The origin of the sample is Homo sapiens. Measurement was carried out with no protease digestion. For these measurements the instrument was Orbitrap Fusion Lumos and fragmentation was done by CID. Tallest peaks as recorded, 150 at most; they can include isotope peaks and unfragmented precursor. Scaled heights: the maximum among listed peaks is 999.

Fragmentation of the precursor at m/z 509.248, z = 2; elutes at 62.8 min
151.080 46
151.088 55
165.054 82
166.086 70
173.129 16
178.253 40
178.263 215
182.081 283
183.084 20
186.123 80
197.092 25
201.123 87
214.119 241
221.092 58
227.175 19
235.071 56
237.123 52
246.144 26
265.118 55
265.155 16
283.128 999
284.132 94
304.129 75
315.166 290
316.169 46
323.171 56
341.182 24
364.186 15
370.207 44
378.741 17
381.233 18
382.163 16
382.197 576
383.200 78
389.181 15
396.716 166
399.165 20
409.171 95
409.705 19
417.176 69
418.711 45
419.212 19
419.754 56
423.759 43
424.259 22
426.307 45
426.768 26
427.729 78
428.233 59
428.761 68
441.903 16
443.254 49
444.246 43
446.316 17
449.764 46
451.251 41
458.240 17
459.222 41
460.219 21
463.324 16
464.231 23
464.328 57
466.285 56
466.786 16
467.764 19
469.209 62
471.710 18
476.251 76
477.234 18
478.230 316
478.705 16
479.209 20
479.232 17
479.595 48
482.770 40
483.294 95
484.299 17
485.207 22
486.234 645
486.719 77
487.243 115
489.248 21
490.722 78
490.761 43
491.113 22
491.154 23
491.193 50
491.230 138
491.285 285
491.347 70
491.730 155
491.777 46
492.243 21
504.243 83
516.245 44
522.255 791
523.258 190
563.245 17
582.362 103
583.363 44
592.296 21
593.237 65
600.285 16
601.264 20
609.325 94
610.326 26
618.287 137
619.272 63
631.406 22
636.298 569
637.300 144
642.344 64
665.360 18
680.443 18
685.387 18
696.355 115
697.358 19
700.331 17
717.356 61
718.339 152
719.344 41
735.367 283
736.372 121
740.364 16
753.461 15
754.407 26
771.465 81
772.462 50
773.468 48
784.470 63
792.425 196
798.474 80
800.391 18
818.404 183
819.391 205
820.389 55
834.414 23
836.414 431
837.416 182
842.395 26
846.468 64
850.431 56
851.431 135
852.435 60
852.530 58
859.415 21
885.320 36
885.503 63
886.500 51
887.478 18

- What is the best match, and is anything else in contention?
  GTYSLNVTY
P(correct): 0.99

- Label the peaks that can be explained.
  internal SL-CO = 173.129, y1 = 182.081, y1 isotope = 183.084, internal NV-CO = 186.123, internal SL = 201.123, internal NV = 214.119, y2-H2O = 265.118, y2 = 283.128, y2 isotope = 284.132, b3-H2O = 304.129, internal SLN = 315.166, internal SLN isotope = 316.169, y3-H2O = 364.186, y3 = 382.197, y3 isotope = 383.200, b4 = 409.171, y4-H2O = 478.230, y4-NH3 = 479.209, y4-H2O isotope = 479.232, b5-H2O = 504.243, b5 = 522.255, b5 isotope = 523.258, y5-NH3 = 592.296, y5 = 609.325, y5 isotope = 610.326, b6-H2O = 618.287, b6-NH3 = 619.272, b6 = 636.298, b6 isotope = 637.300, y6 = 696.355, y6 isotope = 697.358, b7-H2O = 717.356, b7-NH3 = 718.339, b7-NH3 isotope = 719.344, b7 = 735.367, b7 isotope = 736.372, b8-H2O = 818.404, b8-NH3 = 819.391, b8-NH3 isotope = 820.389, b8 = 836.414, b8 isotope = 837.416, y7-NH3 = 842.395, y7 = 859.415

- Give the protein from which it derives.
  Filamin-A (FLNA, P21333), residues 1420 to 1428.